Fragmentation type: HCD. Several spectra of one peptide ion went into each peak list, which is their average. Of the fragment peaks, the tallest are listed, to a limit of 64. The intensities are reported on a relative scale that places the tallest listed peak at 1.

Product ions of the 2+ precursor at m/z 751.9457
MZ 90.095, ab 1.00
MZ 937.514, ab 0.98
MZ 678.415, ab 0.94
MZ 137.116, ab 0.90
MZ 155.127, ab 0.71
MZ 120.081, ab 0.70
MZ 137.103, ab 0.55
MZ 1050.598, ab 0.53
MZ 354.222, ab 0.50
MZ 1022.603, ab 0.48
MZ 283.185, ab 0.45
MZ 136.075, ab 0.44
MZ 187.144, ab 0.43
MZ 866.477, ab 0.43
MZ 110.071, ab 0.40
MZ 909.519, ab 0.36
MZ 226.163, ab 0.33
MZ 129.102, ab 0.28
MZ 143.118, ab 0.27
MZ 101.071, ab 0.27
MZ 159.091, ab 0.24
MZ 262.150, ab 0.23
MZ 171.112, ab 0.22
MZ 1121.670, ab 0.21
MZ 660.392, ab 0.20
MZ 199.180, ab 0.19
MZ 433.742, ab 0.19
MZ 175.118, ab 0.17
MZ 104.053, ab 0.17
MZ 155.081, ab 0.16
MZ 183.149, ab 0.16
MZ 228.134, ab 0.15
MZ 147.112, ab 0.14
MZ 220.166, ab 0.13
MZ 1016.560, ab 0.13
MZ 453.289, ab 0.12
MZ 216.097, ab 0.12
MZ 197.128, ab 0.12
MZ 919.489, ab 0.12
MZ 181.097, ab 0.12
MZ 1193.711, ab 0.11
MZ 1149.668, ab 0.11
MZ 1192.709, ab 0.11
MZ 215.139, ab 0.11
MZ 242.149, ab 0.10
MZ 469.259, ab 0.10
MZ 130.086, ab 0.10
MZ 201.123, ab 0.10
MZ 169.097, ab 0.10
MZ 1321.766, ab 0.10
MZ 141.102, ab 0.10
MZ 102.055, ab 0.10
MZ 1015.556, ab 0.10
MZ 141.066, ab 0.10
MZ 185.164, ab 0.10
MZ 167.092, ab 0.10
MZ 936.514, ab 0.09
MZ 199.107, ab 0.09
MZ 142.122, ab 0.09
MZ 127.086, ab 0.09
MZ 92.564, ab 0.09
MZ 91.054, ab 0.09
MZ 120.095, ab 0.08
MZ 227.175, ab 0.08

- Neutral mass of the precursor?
  With 1.00728 as the proton mass, (m/z − 1.00728) × 2 = 1501.877 Da.

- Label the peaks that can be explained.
  - 155.127: y1 +K[+8.0142]
- 226.163: y2 +A
- 283.185: y3 +G
- 354.222: y4 +A
- 453.289: y5 +V
- 678.415: b6
- 866.477: b8 +MG
- 433.742: b8++
- 937.514: b9 +A
- 469.259: b9++
- 1050.598: b10 +L
- 1149.668: b11 +V
- 137.116: y1-H2O
- 909.519: a9
- 1022.603: a10
- 1121.670: a11
- 228.134: internal VAG
- 242.149: internal GAL
- 104.053: Imm-M

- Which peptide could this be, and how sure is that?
  R[+10.0083]VLALDMGALVAGAK[+8.0142]
Estimated confidence: 0.99

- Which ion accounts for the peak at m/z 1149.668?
  It is b11 at m/z 1149.668: the first 11 residues (RVLALDMGALV), charge 1+.

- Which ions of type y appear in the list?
  y1, y2, y3, y4 and y5.

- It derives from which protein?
  Chaperone protein ClpB (clpB, P63284), residues 236 to 250.

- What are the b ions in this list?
  b6, b8, b9, b10 and b11.